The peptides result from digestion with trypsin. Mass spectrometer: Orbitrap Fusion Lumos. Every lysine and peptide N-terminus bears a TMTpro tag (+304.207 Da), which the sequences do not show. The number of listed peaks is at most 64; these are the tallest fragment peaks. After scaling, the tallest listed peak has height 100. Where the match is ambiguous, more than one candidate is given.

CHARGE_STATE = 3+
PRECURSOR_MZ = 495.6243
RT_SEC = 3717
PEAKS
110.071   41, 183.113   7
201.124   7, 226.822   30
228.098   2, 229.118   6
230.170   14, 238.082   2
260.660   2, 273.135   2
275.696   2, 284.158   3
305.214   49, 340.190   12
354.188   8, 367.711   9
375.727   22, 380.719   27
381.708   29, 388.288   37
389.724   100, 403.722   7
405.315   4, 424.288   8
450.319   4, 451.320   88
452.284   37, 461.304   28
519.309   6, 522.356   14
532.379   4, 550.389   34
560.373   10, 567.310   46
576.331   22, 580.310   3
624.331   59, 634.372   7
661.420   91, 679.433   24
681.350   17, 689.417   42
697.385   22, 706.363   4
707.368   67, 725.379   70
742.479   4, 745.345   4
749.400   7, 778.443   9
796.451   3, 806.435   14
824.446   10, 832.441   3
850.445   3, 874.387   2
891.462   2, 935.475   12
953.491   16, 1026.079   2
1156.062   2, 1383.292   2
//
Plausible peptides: {"FDGTVE[Dehydrated]VK": "55%", "FDGT[Dehydrated]VEVK": "25%", "another sequence or form": "20%"}
The fragments leave the site open.
Precursor neutral mass: 1483.851 Da
Peak assignments for the first candidate: y1 (451.320), y2 (550.389), y2^2 (275.696), y3 (661.420), b1 (452.284), b2 (567.310), b3 (624.331), b4 (725.379), b5 (824.446), b6 (935.475), y2-H2O (532.379), y4-H2O (742.479), b4-H2O (707.368), b5-H2O (806.435), a1 (424.288), a4 (697.385), a5 (796.451), internal TV-H2O (183.113), internal TV (201.124), whole tag (305.214)